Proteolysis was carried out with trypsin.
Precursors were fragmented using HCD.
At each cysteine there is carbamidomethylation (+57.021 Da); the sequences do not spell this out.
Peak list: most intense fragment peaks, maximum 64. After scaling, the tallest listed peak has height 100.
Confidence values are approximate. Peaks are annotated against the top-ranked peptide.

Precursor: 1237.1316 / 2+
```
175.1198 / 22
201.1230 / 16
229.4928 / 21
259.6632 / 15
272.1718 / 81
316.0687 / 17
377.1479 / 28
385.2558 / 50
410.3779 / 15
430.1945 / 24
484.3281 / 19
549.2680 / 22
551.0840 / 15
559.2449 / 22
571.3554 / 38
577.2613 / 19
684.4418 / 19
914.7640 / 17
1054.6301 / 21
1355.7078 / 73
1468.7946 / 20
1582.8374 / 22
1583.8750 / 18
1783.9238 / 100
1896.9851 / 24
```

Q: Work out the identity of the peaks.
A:
ion	m/z
y1 +R	175.1198
y2 +P	272.1718
y3 +I	385.2558
y4 +V	484.3281
y5 +S	571.3554
y6 +L	684.4418
y9 +QEI	1054.6301
y12 +GED	1355.7078
y13 +L	1468.7946
y14 +N	1582.8374
y16 +SN	1783.9238
y17 +I	1896.9851
b2 +SI	201.1230
b4 +ND	430.1945
b5 +F	577.2613
b5-18	559.2449
a5	549.2680
internal NDF	377.1479

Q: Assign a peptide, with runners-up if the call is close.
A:
* SINDFISNNLGEDQEILSVIPR, probability 99%

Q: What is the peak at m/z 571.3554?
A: What appears at m/z 571.3554 is y5, namely the last 5 residues (SVIPR), charge 1+.

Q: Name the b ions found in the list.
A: b2, b4 and b5.

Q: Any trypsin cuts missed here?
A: No missed sites.

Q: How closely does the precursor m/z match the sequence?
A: The deviation from the calculated m/z of 1237.1321 is -0.4 ppm.